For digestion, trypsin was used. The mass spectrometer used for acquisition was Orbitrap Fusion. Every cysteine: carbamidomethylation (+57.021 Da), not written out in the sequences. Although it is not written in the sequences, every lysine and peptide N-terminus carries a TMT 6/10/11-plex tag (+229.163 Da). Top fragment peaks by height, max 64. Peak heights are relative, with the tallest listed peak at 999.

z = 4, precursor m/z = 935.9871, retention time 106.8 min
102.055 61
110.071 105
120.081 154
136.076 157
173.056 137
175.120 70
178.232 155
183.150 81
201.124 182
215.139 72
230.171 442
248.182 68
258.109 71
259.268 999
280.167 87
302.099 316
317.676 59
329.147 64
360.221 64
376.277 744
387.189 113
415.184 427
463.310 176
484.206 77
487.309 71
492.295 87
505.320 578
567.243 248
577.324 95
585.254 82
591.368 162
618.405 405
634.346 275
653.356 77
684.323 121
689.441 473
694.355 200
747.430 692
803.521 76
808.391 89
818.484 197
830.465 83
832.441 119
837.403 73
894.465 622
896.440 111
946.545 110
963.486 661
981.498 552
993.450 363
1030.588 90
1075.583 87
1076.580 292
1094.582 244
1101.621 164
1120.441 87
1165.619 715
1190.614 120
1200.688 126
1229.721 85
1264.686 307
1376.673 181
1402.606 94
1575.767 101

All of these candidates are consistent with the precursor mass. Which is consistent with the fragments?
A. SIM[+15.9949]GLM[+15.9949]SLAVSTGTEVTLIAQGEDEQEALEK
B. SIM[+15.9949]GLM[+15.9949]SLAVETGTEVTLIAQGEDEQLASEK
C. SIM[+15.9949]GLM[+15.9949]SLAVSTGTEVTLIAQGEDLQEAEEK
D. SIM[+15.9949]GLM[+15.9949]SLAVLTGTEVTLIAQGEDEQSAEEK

SIM[+15.9949]GLM[+15.9949]SLAVSTGTEVTLIAQGEDEQEALEK, listed as A.

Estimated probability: 99%
Marked peaks: 102.055 imm. E, 201.124 int. SL, 215.139 int. TL, 230.171 whole tag, 258.109 int. EQ, 302.099 int. GED, 329.147 int. QEA, 376.277 y1, 387.189 int. GTEV, 487.309 y2-H2O, 505.320 y2, 577.324 b3, 618.405 y3, 634.346 b4, 689.441 y4, 747.430 b5, 818.484 y5, 830.465 b6-CH4SO, 894.465 b6, 946.545 y6, 963.486 b7-H2O, 981.498 b7, 1030.588 b8-CH4SO, 1075.583 y7, 1076.580 b8-H2O, 1094.582 b8, 1101.621 b9-CH4SO, 1165.619 b9, 1190.614 y8, 1200.688 b10-CH4SO, 1264.686 b10, 1376.673 y10, 1575.767 y12